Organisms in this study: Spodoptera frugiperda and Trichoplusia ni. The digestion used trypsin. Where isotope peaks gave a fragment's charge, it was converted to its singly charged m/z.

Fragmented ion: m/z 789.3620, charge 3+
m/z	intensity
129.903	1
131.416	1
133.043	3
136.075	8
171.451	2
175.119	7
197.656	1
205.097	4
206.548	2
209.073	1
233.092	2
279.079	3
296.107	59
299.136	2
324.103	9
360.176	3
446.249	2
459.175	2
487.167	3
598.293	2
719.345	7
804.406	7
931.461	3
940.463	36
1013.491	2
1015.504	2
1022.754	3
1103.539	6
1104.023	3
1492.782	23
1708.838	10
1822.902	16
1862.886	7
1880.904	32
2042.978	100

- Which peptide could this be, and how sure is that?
  C[+57.0215]YYGNTDAIIYVVDSADRDR 99%

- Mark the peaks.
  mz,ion
133.04,a1
136.08,Y immonium
175.12,y1
296.11,a2
324.10,b2
360.18,y6 2+
446.25,y3
459.18,a3
487.17,b3
598.29,y10 2+
719.35,y6
804.41,y14 2+
931.46,y17-H2O 2+
940.46,y17 2+
1013.49,y18-NH3 2+
1103.54,y19 2+
1492.78,y13
1708.84,y15
1822.90,y16
1862.89,y17-NH3
2042.98,y18

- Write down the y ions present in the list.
  y1, y3, y6, y10, y13, y14, y15, y16, y17, y18 and y19.

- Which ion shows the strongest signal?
  The identity of the m/z 2042.978 peak is y18: the last 18 residues (YGNTDAIIYVVDSADRDR), charge 1+.